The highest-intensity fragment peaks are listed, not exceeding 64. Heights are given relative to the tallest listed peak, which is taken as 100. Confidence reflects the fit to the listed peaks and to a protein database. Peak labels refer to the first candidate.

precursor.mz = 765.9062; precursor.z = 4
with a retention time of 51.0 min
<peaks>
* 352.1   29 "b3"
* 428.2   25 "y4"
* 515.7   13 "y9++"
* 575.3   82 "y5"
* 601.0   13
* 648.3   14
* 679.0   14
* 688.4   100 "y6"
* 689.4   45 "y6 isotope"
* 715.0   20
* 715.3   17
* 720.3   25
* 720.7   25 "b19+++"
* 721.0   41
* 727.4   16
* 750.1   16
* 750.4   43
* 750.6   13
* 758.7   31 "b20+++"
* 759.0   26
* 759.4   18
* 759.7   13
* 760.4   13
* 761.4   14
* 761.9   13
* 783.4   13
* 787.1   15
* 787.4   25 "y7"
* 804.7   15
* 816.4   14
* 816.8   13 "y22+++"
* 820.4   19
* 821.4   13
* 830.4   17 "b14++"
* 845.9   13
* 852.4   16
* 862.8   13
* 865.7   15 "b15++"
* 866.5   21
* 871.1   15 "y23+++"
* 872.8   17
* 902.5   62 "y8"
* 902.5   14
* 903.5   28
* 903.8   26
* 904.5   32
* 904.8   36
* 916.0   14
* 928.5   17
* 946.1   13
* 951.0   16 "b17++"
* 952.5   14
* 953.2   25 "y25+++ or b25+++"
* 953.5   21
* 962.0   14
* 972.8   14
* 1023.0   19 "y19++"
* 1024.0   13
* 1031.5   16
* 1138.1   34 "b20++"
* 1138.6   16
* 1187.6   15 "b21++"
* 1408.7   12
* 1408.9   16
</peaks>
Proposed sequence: M[+15.9949]GFVYFKKAEEALKAVAMQDVLFSHGK
Chance of being right: 55%
Other candidates: MGFVYFKKAEEALKAVAM[+15.9949]QDVLFSHGK 35%

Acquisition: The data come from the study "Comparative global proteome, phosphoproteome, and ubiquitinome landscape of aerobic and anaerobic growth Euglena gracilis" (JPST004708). The sample under study is from Euglena gracilis. Proteins were proteolysed with trypsin. Fragment masses are of low resolution, good to about 0.5 m/z.